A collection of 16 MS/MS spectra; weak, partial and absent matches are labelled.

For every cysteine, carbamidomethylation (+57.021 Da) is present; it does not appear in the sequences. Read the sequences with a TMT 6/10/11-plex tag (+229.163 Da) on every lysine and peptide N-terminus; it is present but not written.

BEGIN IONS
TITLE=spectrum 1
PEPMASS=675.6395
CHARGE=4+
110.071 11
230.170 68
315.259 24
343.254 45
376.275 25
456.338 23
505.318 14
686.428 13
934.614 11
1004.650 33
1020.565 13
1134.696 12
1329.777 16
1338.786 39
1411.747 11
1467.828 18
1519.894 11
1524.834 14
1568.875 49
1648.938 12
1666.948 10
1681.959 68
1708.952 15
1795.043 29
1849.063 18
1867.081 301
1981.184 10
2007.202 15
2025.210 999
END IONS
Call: AKLDSLQDIGM[+15.9949]DHQALLK
P(correct): 0.60
Next best: another sequence or form (0.40)
Ion assignments: y1 = 376.275; b8 = 1329.777; y13-18 = 1708.952; imm(H) = 110.071; whole tag = 230.170

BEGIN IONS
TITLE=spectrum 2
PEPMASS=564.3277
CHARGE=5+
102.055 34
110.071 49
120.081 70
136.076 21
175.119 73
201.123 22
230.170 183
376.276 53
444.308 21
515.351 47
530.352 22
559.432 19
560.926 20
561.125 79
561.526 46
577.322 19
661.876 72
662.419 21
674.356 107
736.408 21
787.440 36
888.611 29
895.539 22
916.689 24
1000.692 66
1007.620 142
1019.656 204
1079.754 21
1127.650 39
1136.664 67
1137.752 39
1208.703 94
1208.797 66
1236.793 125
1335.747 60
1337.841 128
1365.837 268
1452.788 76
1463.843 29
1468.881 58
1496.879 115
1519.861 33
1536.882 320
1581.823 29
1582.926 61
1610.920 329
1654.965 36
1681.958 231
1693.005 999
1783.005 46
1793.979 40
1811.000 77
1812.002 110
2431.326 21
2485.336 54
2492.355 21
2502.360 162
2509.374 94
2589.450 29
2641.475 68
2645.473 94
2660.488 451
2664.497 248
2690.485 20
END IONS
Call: KKYEEMNAEISQFKR
P(correct): 0.99
Next best: -
Chemical formula: C115[13C]16H213N27[15N]4O34S
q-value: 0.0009
Source protein: Guanylate-binding protein 6 (GBP6, Q6ZN66)
Location: 566-580
Ion assignments: y1 = 175.119; y6 = 1007.620; y7 = 1136.664; y10 = 1452.788; y11 = 1581.823; b4 = 1236.793; b5 = 1365.837; b6 = 1496.879; b7 = 1610.920; b8 = 1681.958; b9 = 1811.000; y2-17 = 515.351; y3-17 = 662.419; b9-17 = 1793.979; a1 = 559.432; a2 = 916.689; a3 = 1079.754; a4 = 1208.797; a5 = 1337.841; a6 = 1468.881; a7 = 1582.926; a9 = 1783.005; p-17(5+) = 560.926; imm(E) = 102.055; imm(F) = 120.081; imm(Y) = 136.076; whole tag = 230.170; b9 iso1 = 1812.002

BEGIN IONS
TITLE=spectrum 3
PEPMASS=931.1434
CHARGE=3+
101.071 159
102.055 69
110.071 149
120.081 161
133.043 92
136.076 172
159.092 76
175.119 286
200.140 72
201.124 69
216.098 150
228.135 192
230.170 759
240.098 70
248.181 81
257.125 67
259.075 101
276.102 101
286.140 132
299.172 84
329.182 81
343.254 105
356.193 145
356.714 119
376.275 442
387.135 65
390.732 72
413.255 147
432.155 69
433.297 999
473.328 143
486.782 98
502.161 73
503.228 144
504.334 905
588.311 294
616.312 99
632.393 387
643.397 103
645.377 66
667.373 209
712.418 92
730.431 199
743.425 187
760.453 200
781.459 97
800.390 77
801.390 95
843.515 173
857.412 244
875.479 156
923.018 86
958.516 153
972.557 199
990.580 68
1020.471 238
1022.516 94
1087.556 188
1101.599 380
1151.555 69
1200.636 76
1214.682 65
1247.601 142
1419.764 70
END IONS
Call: ITAQSIEELCAVNLYGPDAQVDR
P(correct): 0.99
Next best: -
Chemical formula: C117[13C]4H196N31[15N]O41S
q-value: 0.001
Source protein: DNA-dependent protein kinase catalytic subunit (PRKDC, P78527)
Location: 1423-1445
Ion assignments: y1 = 175.119; y5 = 588.311; y7 = 800.390; y8 = 857.412; y9 = 1020.471; y11 = 1247.601; b1 = 343.254; b4 = 643.397; b5 = 730.431; b6 = 843.515; b7 = 972.557; b8 = 1101.599; b9 = 1214.682; b5-18 = 712.418; internal AQV = 299.172; internal QSI = 329.182; imm(Q) = 101.071; imm(E) = 102.055; imm(C(cam)) = 133.043; imm(Y) = 136.076; whole tag = 230.170

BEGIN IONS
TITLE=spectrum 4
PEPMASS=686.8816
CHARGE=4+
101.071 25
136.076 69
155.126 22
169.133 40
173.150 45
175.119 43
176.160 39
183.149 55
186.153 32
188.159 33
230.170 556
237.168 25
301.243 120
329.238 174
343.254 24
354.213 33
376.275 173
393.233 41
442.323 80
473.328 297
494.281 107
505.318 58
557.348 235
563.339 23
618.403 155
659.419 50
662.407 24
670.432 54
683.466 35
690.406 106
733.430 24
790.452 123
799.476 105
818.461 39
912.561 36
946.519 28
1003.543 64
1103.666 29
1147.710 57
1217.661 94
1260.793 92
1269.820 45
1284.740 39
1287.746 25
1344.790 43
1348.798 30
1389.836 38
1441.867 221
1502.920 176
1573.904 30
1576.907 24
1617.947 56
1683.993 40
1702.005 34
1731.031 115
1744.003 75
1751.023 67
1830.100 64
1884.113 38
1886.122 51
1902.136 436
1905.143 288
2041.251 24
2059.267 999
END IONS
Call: YTPVQQGPVGVNVTYGGDPIPK
P(correct): 0.90
Next best: -
Chemical formula: C120[13C]8H200N28[15N]2O36
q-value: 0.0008
Source protein: Filamin-A (FLNA, P21333)
Location: 937-958
Ion assignments: y1 = 376.275; y2 = 473.328; y2(2+) = 237.168; y4 = 683.466; b1 = 393.233; b2 = 494.281; b4 = 690.406; b5 = 818.461; b6 = 946.519; b7 = 1003.543; a3 = 563.339; a4 = 662.407; imm(Q) = 101.071; imm(Y) = 136.076; whole tag = 230.170

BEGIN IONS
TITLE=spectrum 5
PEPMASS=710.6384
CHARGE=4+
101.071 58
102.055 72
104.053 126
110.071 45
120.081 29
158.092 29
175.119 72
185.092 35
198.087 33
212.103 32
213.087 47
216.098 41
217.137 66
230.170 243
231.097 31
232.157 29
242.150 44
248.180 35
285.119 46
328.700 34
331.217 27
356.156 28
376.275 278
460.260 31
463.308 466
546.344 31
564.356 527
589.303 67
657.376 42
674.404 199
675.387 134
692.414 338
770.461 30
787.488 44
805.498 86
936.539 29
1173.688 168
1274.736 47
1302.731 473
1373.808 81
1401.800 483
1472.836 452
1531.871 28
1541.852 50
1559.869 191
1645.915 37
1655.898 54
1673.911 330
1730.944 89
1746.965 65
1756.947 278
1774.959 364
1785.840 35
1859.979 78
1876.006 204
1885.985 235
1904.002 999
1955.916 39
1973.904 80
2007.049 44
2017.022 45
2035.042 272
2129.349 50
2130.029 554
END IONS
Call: TEELNKEVASNTEMIQTSK
P(correct): 0.99
Next best: -
Chemical formula: C112[13C]12H210N27[15N]3O42S
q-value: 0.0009
Source protein: Keratin, type I cytoskeletal 15 (KRT15, P19012)
Location: 301-319
Ion assignments: y1 = 376.275; y2 = 463.308; y2(2+) = 232.157; y3 = 564.356; y4 = 692.414; y5 = 805.498; y6 = 936.539; b1 = 331.217; b2 = 460.260; b3 = 589.303; b6 = 1173.688; b7 = 1302.731; b8 = 1401.800; b9 = 1472.836; b10 = 1559.869; b11 = 1673.911; b12 = 1774.959; b13 = 1904.002; b14 = 2035.042; y3-18 = 546.344; y4-18 = 674.404; y5-18 = 787.488; b10-18 = 1541.852; b11-18 = 1655.898; b12-18 = 1756.947; b13-18 = 1885.985; b14-18 = 2017.022; a7 = 1274.736; a8 = 1373.808; a10 = 1531.871; a11 = 1645.915; a12 = 1746.965; a13 = 1876.006; a14 = 2007.049; internal NT-18 = 198.087; internal TE-18 = 213.087; internal NT = 216.098; internal TE = 231.097; internal IQ = 242.150; imm(Q) = 101.071; imm(E) = 102.055; imm(M) = 104.053; whole tag = 230.170

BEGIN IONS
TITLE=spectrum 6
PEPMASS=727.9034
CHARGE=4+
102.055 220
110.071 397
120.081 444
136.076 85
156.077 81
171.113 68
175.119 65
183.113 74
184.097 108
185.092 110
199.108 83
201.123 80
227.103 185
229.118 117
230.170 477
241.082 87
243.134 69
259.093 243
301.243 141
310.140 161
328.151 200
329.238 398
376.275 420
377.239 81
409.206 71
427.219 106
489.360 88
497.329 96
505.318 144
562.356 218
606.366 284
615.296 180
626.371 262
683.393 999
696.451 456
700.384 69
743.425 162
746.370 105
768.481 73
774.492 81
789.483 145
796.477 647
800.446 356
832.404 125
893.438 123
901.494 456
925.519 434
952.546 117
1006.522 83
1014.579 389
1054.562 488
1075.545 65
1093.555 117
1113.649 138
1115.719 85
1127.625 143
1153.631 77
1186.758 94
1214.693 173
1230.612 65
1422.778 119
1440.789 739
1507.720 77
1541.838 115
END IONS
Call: VPAEGLEEVLTTPETVLTGHTEK
P(correct): 0.99
Next best: -
Chemical formula: C123[13C]8H216N28[15N]2O43
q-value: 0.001
Source protein: Coronin-7 (CORO7, P57737)
Location: 574-596
Ion assignments: y1 = 376.275; y2 = 505.318; y3 = 606.366; y4 = 743.425; y5 = 800.446; y6 = 901.494; y7 = 1014.579; y8 = 1113.649; y9 = 1214.693; y11 = 1440.789; y12 = 1541.838; b1 = 329.238; b3 = 497.329; b4 = 626.371; b5 = 683.393; b6 = 796.477; b7 = 925.519; b8 = 1054.562; b9 = 1153.631; y11-18 = 1422.778; a1 = 301.243; a6 = 768.481; internal GL = 171.113; internal TV-18 = 183.113; internal TP = 199.108; internal TV = 201.123; internal PE = 227.103; internal EV = 229.118; internal EE-18 = 241.082; internal LE = 243.134; internal EE = 259.093; internal TPE-18 = 310.140; internal TPE = 328.151; internal PETV = 427.219; imm(E) = 102.055; imm(H) = 110.071; whole tag = 230.170

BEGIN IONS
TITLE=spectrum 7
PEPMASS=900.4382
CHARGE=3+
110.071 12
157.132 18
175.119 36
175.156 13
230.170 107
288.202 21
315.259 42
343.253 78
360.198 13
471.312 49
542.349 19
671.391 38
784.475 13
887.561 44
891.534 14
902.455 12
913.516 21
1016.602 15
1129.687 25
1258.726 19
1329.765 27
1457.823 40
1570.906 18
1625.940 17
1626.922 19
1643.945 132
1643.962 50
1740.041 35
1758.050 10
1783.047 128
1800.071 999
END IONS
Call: ASEIMVDDEELAQHPATTEDIR
P(correct): 0.60
Next best: another sequence or form (0.40)
Ion assignments: y1 = 175.119; y2 = 288.202; y8 = 902.455; imm(H) = 110.071; whole tag = 230.170

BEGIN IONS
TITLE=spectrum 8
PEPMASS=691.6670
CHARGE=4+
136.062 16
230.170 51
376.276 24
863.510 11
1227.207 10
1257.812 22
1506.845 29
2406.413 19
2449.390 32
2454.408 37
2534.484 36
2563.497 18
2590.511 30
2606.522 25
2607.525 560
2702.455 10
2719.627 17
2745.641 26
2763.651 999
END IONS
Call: EKPSKPTEKTEESK
P(correct): 0.60
Next best: another sequence or form (0.40)
Ion assignments: y1 = 376.276; y9 = 1506.845; b5 = 1257.812; p = 2763.651; whole tag = 230.170

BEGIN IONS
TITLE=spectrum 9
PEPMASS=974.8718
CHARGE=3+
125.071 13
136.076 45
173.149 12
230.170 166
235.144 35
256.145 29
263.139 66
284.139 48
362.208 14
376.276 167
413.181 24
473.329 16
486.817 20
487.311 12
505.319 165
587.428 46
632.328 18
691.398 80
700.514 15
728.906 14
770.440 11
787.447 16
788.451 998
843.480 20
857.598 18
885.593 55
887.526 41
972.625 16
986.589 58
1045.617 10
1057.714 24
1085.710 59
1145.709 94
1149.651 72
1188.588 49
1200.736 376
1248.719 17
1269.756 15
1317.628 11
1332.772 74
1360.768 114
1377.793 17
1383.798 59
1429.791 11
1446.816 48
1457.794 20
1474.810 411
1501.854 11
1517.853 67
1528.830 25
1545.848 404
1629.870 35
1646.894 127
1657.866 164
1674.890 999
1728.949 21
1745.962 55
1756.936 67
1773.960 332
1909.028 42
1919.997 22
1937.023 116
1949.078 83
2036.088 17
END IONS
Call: KLGQSLDCNAEVYVVPWEK
P(correct): 0.99
Next best: -
Chemical formula: C124[13C]12H215N28[15N]3O37S
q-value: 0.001
Source protein: Kininogen-1 (KNG1, P01042)
Location: 344-362
Ion assignments: y1 = 376.276; y2 = 505.319; y3 = 691.398; y4 = 788.451; y5 = 887.526; y6 = 986.589; y7 = 1149.651; y8 = 1248.719; b1 = 587.428; b2 = 700.514; b4 = 885.593; b5 = 972.625; b5(2+) = 486.817; b6 = 1085.710; b7 = 1200.736; b8 = 1360.768; b9 = 1474.810; b10 = 1545.848; b11 = 1674.890; b12 = 1773.960; b13 = 1937.023; b14 = 2036.088; y2-18 = 487.311; y4-18 = 770.440; b9-17 = 1457.794; b9-18(2+) = 728.906; b10-17 = 1528.830; b11-17 = 1657.866; b12-17 = 1756.936; b13-17 = 1919.997; a4 = 857.598; a6 = 1057.714; a8 = 1332.772; a9 = 1446.816; a10 = 1517.853; a11 = 1646.894; a12 = 1745.962; a13 = 1909.028; internal VY-28 = 235.144; internal PW-28 = 256.145; internal VY = 263.139; internal PW = 284.139; internal VYV = 362.208; internal PWE = 413.181; imm(Y) = 136.076; whole tag = 230.170

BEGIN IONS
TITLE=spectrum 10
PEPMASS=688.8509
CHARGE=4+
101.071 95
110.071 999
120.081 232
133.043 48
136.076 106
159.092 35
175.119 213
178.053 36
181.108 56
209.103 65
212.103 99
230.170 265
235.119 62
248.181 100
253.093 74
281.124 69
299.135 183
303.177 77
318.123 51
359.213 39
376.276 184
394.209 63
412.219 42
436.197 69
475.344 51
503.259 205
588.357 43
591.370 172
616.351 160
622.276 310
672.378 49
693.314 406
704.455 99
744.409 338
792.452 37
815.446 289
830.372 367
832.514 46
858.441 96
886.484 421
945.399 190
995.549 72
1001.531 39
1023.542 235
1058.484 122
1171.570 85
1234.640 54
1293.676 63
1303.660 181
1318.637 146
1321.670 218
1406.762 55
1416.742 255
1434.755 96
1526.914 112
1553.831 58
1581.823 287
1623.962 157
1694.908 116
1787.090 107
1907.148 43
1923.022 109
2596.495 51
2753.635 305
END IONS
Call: ESGLQAAHPNSIFLIDHAWTCR
P(correct): 0.99
Next best: -
Chemical formula: C119[13C]4H187N34[15N]O35S
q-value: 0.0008
Source protein: Tubulin--tyrosine ligase-like protein 12 (TTLL12, Q14166)
Location: 106-127
Ion assignments: y1 = 175.119; y3 = 436.197; y4 = 622.276; y5 = 693.314; y6 = 830.372; y7 = 945.399; y8 = 1058.484; y9 = 1171.570; y10 = 1318.637; b1 = 359.213; b4 = 616.351; b5 = 744.409; b6 = 815.446; b7 = 886.484; b8 = 1023.542; b10 = 1234.640; b11 = 1321.670; b12 = 1434.755; b13 = 1581.823; b14 = 1694.908; b16 = 1923.022; y2-17 = 318.123; b11-18 = 1303.660; b12-18 = 1416.742; a4 = 588.357; a8 = 995.549; a11 = 1293.676; a12 = 1406.762; a13 = 1553.831; internal AH-28 = 181.108; internal AH = 209.103; internal PN = 212.103; internal HP = 235.119; internal DH = 253.093; internal PNS-18 = 281.124; internal PNS = 299.135; internal PNSI = 412.219; imm(Q) = 101.071; imm(H) = 110.071; imm(F) = 120.081; imm(C(cam)) = 133.043; imm(W) = 159.092; whole tag = 230.170

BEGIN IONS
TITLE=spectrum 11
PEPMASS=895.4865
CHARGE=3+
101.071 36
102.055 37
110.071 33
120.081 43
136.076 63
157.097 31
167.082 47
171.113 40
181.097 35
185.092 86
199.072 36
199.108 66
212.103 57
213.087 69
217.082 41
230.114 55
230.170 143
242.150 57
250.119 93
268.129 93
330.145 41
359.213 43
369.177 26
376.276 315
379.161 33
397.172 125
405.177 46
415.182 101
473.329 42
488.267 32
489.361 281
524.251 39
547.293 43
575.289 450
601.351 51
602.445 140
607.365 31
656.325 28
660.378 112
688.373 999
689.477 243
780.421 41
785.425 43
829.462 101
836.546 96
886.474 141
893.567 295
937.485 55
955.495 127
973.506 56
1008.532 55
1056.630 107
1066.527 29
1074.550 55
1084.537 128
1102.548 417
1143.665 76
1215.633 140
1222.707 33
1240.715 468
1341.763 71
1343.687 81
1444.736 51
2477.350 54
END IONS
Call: ESEIPTSEIQTPSYGFSLLK
P(correct): 0.99
Next best: -
Chemical formula: C116[13C]8H196N24[15N]2O39
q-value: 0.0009
Source protein: Protein AHNAK2 (AHNAK2, Q8IVF2)
Location: 5503-5522
Ion assignments: y1 = 376.276; y2 = 489.361; y3 = 602.445; y4 = 689.477; y5 = 836.546; y6 = 893.567; y7 = 1056.630; y8 = 1143.665; y9 = 1240.715; y10 = 1341.763; b1 = 359.213; b3 = 575.289; b4 = 688.373; b5 = 785.425; b6 = 886.474; b7 = 973.506; b8 = 1102.548; b9 = 1215.633; b10 = 1343.687; b11 = 1444.736; y9-18 = 1222.707; b7-18 = 955.495; b8-18 = 1084.537; a3 = 547.293; a4 = 660.378; a8 = 1074.550; internal PS-28 = 157.097; internal PS-18 = 167.082; internal PT-28 = 171.113; internal PT-18 = 181.097; internal PS = 185.092; internal SE-18 = 199.072; internal PT = 199.108; internal QT-18 = 212.103; internal SE = 217.082; internal QT = 230.114; internal IQ = 242.150; internal PSYG = 405.177; internal PTSE = 415.182; internal PTSEIQ = 656.325; imm(Q) = 101.071; imm(E) = 102.055; imm(F) = 120.081; imm(Y) = 136.076; whole tag = 230.170

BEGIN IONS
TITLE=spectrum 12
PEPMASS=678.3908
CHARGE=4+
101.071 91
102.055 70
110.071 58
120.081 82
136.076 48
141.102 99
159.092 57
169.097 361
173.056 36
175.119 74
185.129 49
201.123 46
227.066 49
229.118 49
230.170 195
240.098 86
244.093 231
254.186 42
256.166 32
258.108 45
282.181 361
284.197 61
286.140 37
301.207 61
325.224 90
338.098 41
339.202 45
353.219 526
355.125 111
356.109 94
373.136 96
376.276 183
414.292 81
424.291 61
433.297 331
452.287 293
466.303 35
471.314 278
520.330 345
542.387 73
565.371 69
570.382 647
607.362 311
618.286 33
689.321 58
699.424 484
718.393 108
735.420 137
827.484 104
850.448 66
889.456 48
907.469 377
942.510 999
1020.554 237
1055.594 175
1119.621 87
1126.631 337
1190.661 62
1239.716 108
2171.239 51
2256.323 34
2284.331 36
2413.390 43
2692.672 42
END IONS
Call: ALGVEQDLALPAIAVIGDQSSGK
P(correct): 0.99
Next best: -
Chemical formula: C114[13C]8H206N28[15N]2O38
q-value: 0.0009
Ion assignments: y1 = 376.276; y2 = 433.297; y3 = 520.330; y4 = 607.362; y5 = 735.420; y6 = 850.448; y7 = 907.469; y8 = 1020.554; y9 = 1119.621; y10 = 1190.661; b1 = 301.207; b2 = 414.292; b3 = 471.314; b4 = 570.382; b5 = 699.424; b6 = 827.484; b7 = 942.510; b8 = 1055.594; b9 = 1126.631; b10 = 1239.716; y5-17 = 718.393; y7-18 = 889.456; a4 = 542.387; internal PA-28 = 141.102; internal PA = 169.097; internal GD = 173.056; internal LA = 185.129; internal VE-28 = 201.123; internal VE = 229.118; internal EQ-18 = 240.098; internal QD = 244.093; internal AIA = 256.166; internal EQ = 258.108; internal ALP = 282.181; internal IAV = 284.197; internal GVE = 286.140; internal ALPA = 353.219; internal EQD-18 = 355.125; internal EQD = 373.136; internal PAIAV = 452.287; internal PAIAVI = 565.371; imm(Q) = 101.071; imm(E) = 102.055; whole tag = 230.170

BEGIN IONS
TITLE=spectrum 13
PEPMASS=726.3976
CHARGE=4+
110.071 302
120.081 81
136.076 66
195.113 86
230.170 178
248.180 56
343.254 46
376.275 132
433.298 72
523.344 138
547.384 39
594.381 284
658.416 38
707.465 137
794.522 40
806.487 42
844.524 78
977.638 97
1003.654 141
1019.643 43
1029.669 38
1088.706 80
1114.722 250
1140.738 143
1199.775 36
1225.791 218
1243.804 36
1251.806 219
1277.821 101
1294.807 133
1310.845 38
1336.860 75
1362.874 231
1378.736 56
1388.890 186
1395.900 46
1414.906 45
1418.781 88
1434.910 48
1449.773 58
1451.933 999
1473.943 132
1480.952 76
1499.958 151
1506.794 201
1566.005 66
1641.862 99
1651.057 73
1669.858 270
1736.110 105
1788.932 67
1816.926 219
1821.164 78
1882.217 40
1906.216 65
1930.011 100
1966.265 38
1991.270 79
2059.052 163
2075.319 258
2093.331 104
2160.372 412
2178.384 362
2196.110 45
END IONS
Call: FETEKNNGAGYFLEHLAFK
P(correct): 0.99
Next best: -
Chemical formula: C127[13C]12H207N28[15N]3O36
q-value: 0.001
Source protein: Cytochrome b-c1 complex subunit 1, mitochondrial (UQCRC1, P31930)
Location: 81-99
Ion assignments: y1 = 376.275; y2 = 523.344; y3 = 594.381; y4 = 707.465; y5 = 844.524; b8 = 1378.736; b9 = 1449.773; b10 = 1506.794; b11 = 1669.858; b12 = 1816.926; b13 = 1930.011; b14 = 2059.052; b15 = 2196.110; a11 = 1641.862; a12 = 1788.932; imm(H) = 110.071; imm(F) = 120.081; imm(Y) = 136.076; whole tag = 230.170

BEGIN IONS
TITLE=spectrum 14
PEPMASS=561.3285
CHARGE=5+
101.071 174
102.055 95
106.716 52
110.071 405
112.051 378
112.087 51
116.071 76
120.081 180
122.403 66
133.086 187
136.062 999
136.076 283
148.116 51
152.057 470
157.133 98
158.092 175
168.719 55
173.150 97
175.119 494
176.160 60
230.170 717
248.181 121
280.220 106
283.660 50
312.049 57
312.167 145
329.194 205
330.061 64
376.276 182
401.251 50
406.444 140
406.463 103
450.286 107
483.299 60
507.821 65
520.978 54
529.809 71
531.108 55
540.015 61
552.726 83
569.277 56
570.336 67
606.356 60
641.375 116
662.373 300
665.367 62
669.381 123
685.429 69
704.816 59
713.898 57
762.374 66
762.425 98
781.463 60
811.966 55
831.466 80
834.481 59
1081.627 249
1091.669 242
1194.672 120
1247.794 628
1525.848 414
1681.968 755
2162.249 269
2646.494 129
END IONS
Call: KKSTDEPSEKDALQPGR
P(correct): 0.99
Next best: -
Chemical formula: C110[13C]16H212N28[15N]4O38
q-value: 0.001
Source protein: Fructose-1,6-bisphosphatase 1 (FBP1, P09467)
Location: 142-158
Ion assignments: y1 = 175.119; y3 = 329.194; y5 = 570.336; y6 = 641.375; y10(2+) = 665.367; y11(2+) = 713.898; b5 = 1247.794; b8(3+) = 520.978; b11 = 2162.249; b11(2+) = 1081.627; y1-17 = 158.092; y3-17 = 312.167; imm(Q) = 101.071; imm(E) = 102.055; imm(R-17) = 112.087; whole tag = 230.170

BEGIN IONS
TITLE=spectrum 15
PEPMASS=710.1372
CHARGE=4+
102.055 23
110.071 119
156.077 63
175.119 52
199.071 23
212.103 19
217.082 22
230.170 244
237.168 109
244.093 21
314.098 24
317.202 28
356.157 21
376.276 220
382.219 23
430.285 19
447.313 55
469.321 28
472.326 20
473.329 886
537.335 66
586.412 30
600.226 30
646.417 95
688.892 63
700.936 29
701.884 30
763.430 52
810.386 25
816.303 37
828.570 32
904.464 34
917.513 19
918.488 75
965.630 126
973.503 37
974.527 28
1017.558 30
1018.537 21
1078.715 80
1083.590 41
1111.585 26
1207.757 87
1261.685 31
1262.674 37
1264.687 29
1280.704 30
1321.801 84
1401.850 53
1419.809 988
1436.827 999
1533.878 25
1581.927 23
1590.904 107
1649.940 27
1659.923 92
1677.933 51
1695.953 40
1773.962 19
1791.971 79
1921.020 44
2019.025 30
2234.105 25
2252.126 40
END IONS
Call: IKQHLENDPGSNEDTDIPK
P(correct): 0.99
Next best: -
Chemical formula: C114[13C]12H204N29[15N]3O41
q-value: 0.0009
Source protein: Thioredoxin-like protein 1 (TXNL1, O43396)
Location: 103-121
Ion assignments: y1 = 376.276; y2 = 473.329; y2(2+) = 237.168; y3 = 586.412; y6 = 917.513; b3 = 828.570; b4 = 965.630; b5 = 1078.715; b6 = 1207.757; b7 = 1321.801; b8 = 1436.827; b9 = 1533.878; b10 = 1590.904; b11 = 1677.933; b12 = 1791.971; b13 = 1921.020; b16 = 2252.126; b8-17 = 1419.809; b11-18 = 1659.923; b12-18 = 1773.962; b14-17 = 2019.025; b16-18 = 2234.105; a11 = 1649.940; internal DT-18 = 199.071; internal DT = 217.082; internal EN = 244.093; internal PGSN = 356.157; internal PGSNED = 600.226; imm(E) = 102.055; imm(H) = 110.071; whole tag = 230.170

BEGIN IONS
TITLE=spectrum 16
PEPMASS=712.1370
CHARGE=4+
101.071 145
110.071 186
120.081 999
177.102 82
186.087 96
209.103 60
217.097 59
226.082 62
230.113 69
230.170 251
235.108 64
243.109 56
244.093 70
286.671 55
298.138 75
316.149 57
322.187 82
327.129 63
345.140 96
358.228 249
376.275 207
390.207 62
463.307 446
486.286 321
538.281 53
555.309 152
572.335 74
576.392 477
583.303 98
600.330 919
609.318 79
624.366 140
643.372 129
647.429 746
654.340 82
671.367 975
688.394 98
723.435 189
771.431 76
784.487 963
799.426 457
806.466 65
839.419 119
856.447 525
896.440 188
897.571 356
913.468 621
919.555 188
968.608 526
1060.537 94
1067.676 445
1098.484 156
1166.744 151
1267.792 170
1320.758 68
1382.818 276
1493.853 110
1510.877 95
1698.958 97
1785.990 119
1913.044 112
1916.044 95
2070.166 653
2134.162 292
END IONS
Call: QQNAQGGFSSTQDTVVALHALSK
P(correct): 0.99
Next best: -
Chemical formula: C117[13C]8H203N33[15N]2O40
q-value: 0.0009
Source protein: Alpha-2-macroglobulin (A2M, P01023)
Location: 1241-1263
Ion assignments: y1 = 376.275; y2 = 463.307; y3 = 576.392; y4 = 647.429; y5 = 784.487; y6 = 897.571; y7 = 968.608; y8 = 1067.676; y9 = 1166.744; y10 = 1267.792; y11 = 1382.818; y12 = 1510.877; y13(2+) = 806.466; y14 = 1698.958; y15 = 1785.990; b1 = 358.228; b2 = 486.286; b3 = 600.330; b4 = 671.367; b5 = 799.426; b6 = 856.447; b7 = 913.468; b8 = 1060.537; y12-17 = 1493.853; y16-17 = 1916.044; b3-17 = 583.303; b4-17 = 654.340; b6-17 = 839.419; b7-17 = 896.440; a3 = 572.335; a4 = 643.372; a5 = 771.431; internal NA = 186.087; internal HA = 209.103; internal FS-18 = 217.097; internal TQ = 230.113; internal FS = 235.108; internal QN = 243.109; internal QD = 244.093; internal DTV-18 = 298.138; internal DTV = 316.149; internal ALH = 322.187; internal TQD-18 = 327.129; internal TQD = 345.140; imm(Q) = 101.071; imm(H) = 110.071; imm(F) = 120.081; whole tag = 230.170

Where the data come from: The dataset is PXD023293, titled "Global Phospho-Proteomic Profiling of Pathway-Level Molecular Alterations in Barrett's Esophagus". The sample was sourced from Homo sapiens. The proteins had been digested by trypsin. The measurements were made on Q Exactive HF-X. Where isotope peaks gave a fragment's charge, it was converted to its singly charged m/z.